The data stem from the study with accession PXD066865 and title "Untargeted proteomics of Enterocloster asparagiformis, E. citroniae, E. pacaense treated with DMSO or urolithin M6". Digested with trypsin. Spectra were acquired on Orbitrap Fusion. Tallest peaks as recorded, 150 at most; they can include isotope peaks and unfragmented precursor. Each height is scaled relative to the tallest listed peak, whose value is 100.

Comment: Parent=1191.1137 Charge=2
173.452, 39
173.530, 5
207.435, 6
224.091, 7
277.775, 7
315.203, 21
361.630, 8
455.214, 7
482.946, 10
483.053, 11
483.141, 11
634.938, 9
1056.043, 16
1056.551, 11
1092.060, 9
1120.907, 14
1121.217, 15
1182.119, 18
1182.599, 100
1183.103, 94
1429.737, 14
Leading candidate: QAAPVEEVKTEAVAAAETEAAPAK
Confidence in the match: 0.60
Neutral mass: 2380.213 Da
Ions assigned: b11 1182.599, y3 315.203, precursor-H2O++ 1182.119, y21++ 1056.043, y15 1429.737, y21++ iso1 1056.551, internal PVEE 455.214